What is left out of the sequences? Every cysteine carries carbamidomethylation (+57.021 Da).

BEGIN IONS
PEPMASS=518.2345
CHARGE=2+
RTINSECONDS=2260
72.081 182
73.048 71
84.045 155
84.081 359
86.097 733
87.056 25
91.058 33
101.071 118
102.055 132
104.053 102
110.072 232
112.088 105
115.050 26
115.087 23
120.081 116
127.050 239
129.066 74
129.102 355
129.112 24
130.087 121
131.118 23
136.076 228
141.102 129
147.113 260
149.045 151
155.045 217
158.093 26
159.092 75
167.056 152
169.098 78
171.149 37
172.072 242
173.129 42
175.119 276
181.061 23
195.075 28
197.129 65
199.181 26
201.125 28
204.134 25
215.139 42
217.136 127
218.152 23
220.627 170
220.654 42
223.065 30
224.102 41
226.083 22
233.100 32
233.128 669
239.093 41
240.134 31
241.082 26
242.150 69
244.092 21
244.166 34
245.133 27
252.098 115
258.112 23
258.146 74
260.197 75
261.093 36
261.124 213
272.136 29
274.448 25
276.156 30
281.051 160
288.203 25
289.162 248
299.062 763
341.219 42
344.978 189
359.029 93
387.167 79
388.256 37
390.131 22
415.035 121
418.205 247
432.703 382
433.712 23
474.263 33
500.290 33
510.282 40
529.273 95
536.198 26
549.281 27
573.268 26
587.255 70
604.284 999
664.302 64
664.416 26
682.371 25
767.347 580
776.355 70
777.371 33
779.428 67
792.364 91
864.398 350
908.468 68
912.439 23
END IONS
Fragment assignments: y1 at 175.12, y2 at 289.16, y3 at 418.21, y4 at 604.28, y5 at 767.35, y6 at 864.40, y6 2+ at 432.70, b2 at 172.07, y1-NH3 at 158.09, y2-NH3 at 272.14, y4-NH3 at 587.26, b2-NH3 at 155.05, b3-NH3 at 252.10, imm. E-H2O at 84.05, imm. N at 87.06, imm. E at 102.06, imm. R-NH3 at 112.09, imm. R at 129.11, imm. Y at 136.08, imm. W at 159.09
Proposed peptide: GNPYWENR
Assignment confidence: almost certain
Lower-ranked matches: none close
Mods: none
Precursor mass error: -2.5 ppm
Bonds covered: 6 of 7
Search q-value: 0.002
Source protein: Large ribosomal subunit protein uL30m (mRpL30, Q8SYI9)
Taxon: Drosophila melanogaster
Observed mass: 1034.454 Da
Order taken from the database: G1-N2

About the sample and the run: Derived from Drosophila melanogaster. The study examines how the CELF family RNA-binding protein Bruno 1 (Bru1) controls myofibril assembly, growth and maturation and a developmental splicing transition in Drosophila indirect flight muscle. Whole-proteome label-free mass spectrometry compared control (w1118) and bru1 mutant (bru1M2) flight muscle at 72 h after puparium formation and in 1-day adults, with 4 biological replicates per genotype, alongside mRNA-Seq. Sample conditions: material: flight muscle. Proteins were cut into peptides with trypsin. Instrument: Q Exactive HF (fragmentation by HCD).